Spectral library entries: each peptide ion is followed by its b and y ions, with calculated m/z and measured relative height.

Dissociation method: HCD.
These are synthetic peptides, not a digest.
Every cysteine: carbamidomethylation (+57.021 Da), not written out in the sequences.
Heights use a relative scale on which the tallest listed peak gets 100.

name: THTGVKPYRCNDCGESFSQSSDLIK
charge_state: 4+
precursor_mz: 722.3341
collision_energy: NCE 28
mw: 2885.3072
peaks:
  147.1128: 22  # y1
  239.1139: 53  # b2
  260.1969: 9  # y2
  340.1616: 10  # b3
  373.2809: 11  # y3
  496.2514: 10  # b5
  549.5769: 8  # b14+++
  575.3399: 26  # y5
  592.5911: 17  # b15+++
  621.6018: 46  # b16+++
  662.3719: 92  # y6
  699.6353: 16  # b18+++
  715.3357: 20  # b12++
  790.4305: 34  # y7
  795.3510: 10  # b13++
  823.8618: 20  # b14++
  877.4625: 100  # y8
  883.4075: 15  # y23+++
  888.3831: 58  # b15++
  931.8990: 64  # b16++
  1005.4333: 25  # b17++
  1024.5310: 22  # y9
  1048.9493: 15  # b18++
  1111.5630: 19  # y10
  1257.5240: 9  # b22++

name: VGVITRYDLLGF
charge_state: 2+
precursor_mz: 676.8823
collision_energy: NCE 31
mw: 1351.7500
peaks:
  157.0972: 10  # b2
  166.0863: 58  # y1
  223.1077: 90  # y2
  256.1656: 27  # b3
  336.1918: 12  # y3
  369.2496: 4  # b4
  452.7480: 18  # b8++
  470.2973: 1  # b5
  509.2900: 8  # b9++
  594.3428: 2  # b11++
  626.3984: 8  # b6
  789.4617: 4  # b7
  883.4672: 5  # y7
  904.4887: 62  # b8
  984.5149: 33  # y8
  1017.5728: 100  # b9
  1097.5990: 30  # y9
  1130.6569: 64  # b10
  1187.6783: 23  # b11
  1196.6674: 6  # y10
  1253.6888: 14  # y11

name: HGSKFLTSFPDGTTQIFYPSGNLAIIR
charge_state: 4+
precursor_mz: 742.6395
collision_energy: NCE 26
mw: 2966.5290
peaks:
  175.1190: 3  # y1
  288.2030: 2  # y2
  401.2871: 2  # y3
  459.2262: 1  # b13+++
  470.7823: 51  # y9++
  472.3242: 5  # y4
  492.9088: 2  # b14+++
  503.2613: 2  # b9++
  535.5950: 2  # b15+++
  552.3140: 15  # y10++
  573.2897: 8  # b16+++
  585.4083: 2  # y5
  609.3011: 1  # b11++
  622.3124: 2  # b17+++
  637.8118: 2  # b12++
  670.3671: 2  # b6
  688.3357: 10  # b13++
  699.4512: 2  # y6
  738.8595: 5  # b14++
  756.4727: 7  # y7
  771.4148: 1  # b7
  802.8888: 52  # b15++
  843.5047: 11  # y8
  859.4308: 37  # b16++
  932.9650: 20  # b17++
  940.5574: 100  # y9
  1005.5153: 6  # b9
  1014.4967: 7  # b18++
  1103.6207: 17  # y10
  1250.6892: 7  # y11